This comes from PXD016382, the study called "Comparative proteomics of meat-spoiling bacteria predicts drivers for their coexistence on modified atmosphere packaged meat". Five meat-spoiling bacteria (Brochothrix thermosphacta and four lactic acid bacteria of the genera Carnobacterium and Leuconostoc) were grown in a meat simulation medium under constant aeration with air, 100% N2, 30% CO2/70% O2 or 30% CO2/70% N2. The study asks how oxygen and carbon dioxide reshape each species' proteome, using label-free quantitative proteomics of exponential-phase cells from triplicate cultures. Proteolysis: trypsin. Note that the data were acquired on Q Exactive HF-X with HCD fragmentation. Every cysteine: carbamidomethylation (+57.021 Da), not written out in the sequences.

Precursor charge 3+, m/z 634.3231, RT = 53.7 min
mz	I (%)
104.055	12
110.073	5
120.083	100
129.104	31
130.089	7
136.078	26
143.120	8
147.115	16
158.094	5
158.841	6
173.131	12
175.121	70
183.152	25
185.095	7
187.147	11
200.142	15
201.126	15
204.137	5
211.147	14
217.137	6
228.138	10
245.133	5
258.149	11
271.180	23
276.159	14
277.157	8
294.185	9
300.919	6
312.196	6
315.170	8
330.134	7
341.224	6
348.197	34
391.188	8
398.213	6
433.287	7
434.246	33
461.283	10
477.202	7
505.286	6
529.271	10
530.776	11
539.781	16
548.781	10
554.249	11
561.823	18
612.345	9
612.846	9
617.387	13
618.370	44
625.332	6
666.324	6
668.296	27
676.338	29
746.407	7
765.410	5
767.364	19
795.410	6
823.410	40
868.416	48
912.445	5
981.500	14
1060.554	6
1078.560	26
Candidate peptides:
#1 AKDVDFFPLTVNYDEK, 0.99
Modified residues: none | Elemental formula: C88H129N19O28 | Share of listed intensity explained: 60% | Bond coverage: 13 of 15 | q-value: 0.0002 | Observed mass: 1899.947 Da
Matched peaks:
120.083,Imm-F
868.416,y7
823.410,b7
129.104,y1-H2O
676.338,b6
668.296,y5
136.078,Imm-Y
1078.560,y9
183.152,internal PL-CO
767.364,y6
539.781,y9^2
147.115,y1
200.142,b2
201.126,internal TV
981.500,y8
276.159,y2
211.147,internal PL
173.131,internal TV-CO
554.249,y4
530.776,y9-H2O^2
258.149,y2-H2O
529.271,b5
294.185,internal PLT-H2O
315.170,b3
391.188,y3
477.202,internal DVDF
330.134,internal DVD
130.089,y1-NH3
312.196,internal PLT
795.410,a7
1060.554,y9-H2O
217.137,internal FP-CO
505.286,internal FFPL
245.133,internal FP